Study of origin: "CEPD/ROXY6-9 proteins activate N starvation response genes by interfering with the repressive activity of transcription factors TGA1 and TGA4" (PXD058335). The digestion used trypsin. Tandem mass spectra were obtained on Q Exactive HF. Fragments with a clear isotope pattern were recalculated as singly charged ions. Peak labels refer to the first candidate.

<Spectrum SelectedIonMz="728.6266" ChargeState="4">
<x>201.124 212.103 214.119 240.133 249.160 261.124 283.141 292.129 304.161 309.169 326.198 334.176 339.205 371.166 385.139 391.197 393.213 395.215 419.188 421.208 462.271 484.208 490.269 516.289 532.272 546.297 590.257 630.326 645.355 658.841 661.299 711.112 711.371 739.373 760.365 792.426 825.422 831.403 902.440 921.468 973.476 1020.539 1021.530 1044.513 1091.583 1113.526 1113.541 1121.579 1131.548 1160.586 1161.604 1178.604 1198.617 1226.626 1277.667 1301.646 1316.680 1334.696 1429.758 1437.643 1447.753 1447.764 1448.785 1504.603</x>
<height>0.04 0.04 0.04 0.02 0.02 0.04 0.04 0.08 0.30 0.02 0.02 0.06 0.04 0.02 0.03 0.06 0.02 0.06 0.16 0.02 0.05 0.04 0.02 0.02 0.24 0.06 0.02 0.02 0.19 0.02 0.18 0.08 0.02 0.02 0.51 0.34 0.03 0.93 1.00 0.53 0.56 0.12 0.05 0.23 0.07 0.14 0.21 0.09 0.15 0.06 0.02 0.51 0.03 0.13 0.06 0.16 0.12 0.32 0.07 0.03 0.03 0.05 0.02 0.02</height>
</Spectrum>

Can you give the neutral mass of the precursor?
2910.477 Da, obtained as 4 × (m/z − 1.00728).

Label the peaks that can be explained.
mz,ion
902.440,b10
831.403,b9
973.476,b11
921.468,y7
1178.604,y10
760.365,b8
792.426,y6
1334.696,y12
304.161,y2
532.272,y4
1044.513,b12
1113.541,b13-18
645.355,y5
661.299,b7
419.188,y3
1301.646,b15
1131.548,b13
1226.626,b14-18
1316.680,y12-18
1020.539,y8
1121.579,y9
1429.758,y13-18
334.176,internal-IGY
1160.586,y10-18
391.197,internal-GYIG
1277.667,y11
1447.764,y13
201.124,internal-SI
214.119,internal-AAA
825.422,y15-18^2
421.208,internal-SIGY
658.841,y12-18^2
590.257,b6

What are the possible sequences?
  KAM(ox)GDAAVAAAASIGYIGVGTVEFLLDER - 99%